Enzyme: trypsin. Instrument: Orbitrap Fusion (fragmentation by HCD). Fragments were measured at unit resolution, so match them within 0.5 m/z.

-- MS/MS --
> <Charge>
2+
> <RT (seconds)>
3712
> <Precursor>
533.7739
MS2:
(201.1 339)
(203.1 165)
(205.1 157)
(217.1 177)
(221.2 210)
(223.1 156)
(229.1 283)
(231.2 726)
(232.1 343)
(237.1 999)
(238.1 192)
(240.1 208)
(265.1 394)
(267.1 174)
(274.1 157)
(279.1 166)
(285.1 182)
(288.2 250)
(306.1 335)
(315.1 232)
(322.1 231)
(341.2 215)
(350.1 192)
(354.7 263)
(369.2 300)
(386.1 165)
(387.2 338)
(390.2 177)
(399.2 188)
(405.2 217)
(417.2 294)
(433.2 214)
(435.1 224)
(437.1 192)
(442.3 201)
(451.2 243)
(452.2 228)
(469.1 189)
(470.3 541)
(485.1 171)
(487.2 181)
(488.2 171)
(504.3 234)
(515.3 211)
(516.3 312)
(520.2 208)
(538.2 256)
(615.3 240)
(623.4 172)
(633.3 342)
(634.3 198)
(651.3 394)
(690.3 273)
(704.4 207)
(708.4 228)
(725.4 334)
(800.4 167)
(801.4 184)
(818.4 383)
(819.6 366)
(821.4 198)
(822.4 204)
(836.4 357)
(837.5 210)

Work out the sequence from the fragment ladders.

The precursor's neutral mass is 1065.533 Da, given m/z 533.7739 and charge 2+.

Take a proton (1.007) as the start and read the b series from the N-terminus:
b2 265.1: +264.1 = a mass that would fit T + Y
b3 322.1: +57.0 = G
b4 451.2: +129.1 = E
b5 538.2: +87.0 = S
b6 651.3: +113.1 = L/I
b7 708.4: +57.1 = G
b8 836.4: +128.0 = K/Q
Last b -> MH+ - H2O (whole peptide): 212.1 = a mass that would fit D + P, or L/I + V

These steps get as far as {264.1}GESLG(K/Q){212.1}, leaving the gaps open. L = Leu or Ile.

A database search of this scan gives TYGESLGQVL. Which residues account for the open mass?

TY weighs 264.111, for the gap of 264.1.
VL weighs 212.152, for the gap of 212.1.
The peptide's calculated mass is 1065.534 Da.

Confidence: 99%
Annotated peaks: 237.1 = a2 | 231.2 = y2 | 265.1 = b2 | 651.3 = b6 | 818.4 = b8-18 | 836.4 = b8 | 633.3 = b6-18 | 690.3 = b7-18 | 538.2 = b5 | 451.2 = b4 | 322.1 = b3 | 708.4 = b7 | 341.2 = y3-18 | 433.2 = b4-18 | 837.5 = b8 iso1 | 520.2 = b5-18 | 399.2 = y4-17